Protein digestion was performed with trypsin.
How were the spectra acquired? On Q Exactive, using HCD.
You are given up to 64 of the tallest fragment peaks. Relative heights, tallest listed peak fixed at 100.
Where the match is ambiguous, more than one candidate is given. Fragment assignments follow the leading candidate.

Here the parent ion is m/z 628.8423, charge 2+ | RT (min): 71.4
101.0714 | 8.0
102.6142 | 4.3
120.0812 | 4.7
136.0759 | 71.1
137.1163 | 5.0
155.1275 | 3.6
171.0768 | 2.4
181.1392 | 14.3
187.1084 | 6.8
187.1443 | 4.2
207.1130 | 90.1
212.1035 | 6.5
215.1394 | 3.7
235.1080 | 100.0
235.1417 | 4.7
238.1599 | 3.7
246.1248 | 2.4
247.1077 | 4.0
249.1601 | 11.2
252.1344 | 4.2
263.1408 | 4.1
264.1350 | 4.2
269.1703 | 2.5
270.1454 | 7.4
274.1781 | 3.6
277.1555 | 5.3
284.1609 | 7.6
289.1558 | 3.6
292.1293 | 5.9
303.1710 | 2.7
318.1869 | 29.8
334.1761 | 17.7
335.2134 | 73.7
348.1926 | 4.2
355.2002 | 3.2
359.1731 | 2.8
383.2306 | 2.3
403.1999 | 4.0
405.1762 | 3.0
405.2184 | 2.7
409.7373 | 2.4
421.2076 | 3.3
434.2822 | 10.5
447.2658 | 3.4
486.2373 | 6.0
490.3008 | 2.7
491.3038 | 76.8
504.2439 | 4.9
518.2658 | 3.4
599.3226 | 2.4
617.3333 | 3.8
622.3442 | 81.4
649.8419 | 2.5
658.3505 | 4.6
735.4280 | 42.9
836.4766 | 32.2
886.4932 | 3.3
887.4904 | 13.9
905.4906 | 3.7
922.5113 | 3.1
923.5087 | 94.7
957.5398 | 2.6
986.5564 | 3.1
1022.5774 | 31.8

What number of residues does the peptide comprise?
Residues: 12.

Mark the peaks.
181.14 [y_1] | 238.16 [y_2] | 335.21 [y_3] | 434.28 [y_4] | 491.30 [y_5] | 622.34 [y_6] | 735.43 [y_7] | 836.48 [y_8] | 923.51 [y_9] | 1022.58 [y_10] | 235.11 [b_2] | 334.18 [b_3] | 421.21 [b_4] | 318.19 [y_3-NH3] | 409.74 [y_8-H2O++] | 905.49 [y_9-H2O] | 403.20 [b_4-H2O] | 504.24 [b_5-H2O] | 617.33 [b_6-H2O] | 207.11 [a_2] | 187.11 [int VS] | 187.14 [int TL-CO] | 215.14 [int TL] | 263.14 [int YV] | 136.08 [Y immonium]

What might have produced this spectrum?
AYVSTLMGVPGR[+6.0201] (confidence 99%)

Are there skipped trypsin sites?
None.

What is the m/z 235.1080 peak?
That's b_2 at m/z 235.1080, in other words the first 2 residues (AY), charge 1+.

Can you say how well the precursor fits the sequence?
The theoretical value, m/z 628.8418, yields a relative error of +0.8 ppm.